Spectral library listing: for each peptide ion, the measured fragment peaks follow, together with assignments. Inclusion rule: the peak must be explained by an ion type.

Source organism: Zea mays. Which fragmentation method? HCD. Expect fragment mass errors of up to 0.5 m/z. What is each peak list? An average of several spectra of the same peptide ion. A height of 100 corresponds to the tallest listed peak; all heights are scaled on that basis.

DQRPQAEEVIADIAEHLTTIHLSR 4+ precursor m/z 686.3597
1277.81 10 (y11)
1206.73 13 (y10)
1078.69 13 (y9 isotope)
1077.72 24 (y9)
1054.58 25 (b9 isotope)
1053.55 42 (b9)
1025.60 10 (a9)
959.83 13 (y17^2+)
955.56 35 (b8 isotope)
954.53 75 (b8)
941.68 15 (y8 isotope)
940.63 35 (y8)
895.03 9 (y16^2+)
845.79 58 (y15^2+)
828.62 20 (y7 isotope)
827.57 50 (y7)
826.45 9 (b7 isotope)
825.48 23 (b7)
789.20 100 (y14^2+)
753.71 48 (y13^2+)
726.55 17 (y6)
696.27 40 (y12^2+)
639.61 24 (y11^2+ or b17^3+)
625.47 20 (y5)
604.11 12 (y10^2+)
564.21 12 (y15^3+)
539.58 29 (y9^2+)
527.54 14 (b9^2+)
512.39 22 (y4)
477.87 30 (b8^2+)
413.38 17 (b7^2+)
400.22 12 (b3)
375.27 10 (y3)
262.26 8 (y2)
Confidence in the match: 99%